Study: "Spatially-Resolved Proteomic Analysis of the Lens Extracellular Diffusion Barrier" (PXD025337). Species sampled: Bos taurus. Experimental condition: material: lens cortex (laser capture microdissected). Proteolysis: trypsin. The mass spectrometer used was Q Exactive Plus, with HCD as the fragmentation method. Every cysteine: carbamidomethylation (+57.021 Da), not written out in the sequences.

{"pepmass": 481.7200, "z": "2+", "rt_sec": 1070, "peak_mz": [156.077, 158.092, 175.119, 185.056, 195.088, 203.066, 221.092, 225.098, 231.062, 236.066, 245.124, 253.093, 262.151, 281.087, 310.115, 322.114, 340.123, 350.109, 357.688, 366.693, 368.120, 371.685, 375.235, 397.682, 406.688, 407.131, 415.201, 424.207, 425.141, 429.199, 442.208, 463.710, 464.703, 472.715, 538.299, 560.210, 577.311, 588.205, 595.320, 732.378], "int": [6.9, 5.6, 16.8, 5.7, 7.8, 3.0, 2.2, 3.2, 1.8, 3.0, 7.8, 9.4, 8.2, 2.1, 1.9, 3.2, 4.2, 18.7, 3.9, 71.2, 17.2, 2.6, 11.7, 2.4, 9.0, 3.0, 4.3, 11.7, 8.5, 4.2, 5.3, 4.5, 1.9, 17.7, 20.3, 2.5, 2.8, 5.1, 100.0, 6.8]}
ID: DDHGYISR (0.99)
PTMs: none
Calculated mass: 961.4254 Da
Mass error: +0.1 ppm
Explained intensity: 88%
Backbone bonds with an ion: 7 of 7
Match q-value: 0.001
From protein: Alpha-crystallin A chain (CRYAA, P02470)
Taxon: Bos taurus
Termini: one end was not made by the enzyme
Stretches of unproven order: none
Fragment assignments: y1 +R 175.119, y2 +S 262.151, y3 +I 375.235, y4 +Y 538.299, y5 +G 595.320, y6 +H 732.378, y6++ 366.693, y7++ +D 424.207, b2 +DD 231.062, b3 +H 368.120, b4 +G 425.141, b5 +Y 588.205, y1-NH3 158.092, y2-NH3 245.124, y5-H2O 577.311, y6-H2O++ 357.688, y7-H2O++ 415.201, b3-H2O 350.109, b4-H2O 407.131, a2 203.066, a3 340.123, a5 560.210, prec-H2O++ 472.715, int(HG) 195.088, int(GY) 221.092, int(DH-CO) 225.098, int(DH) 253.093, int(DHG) 310.115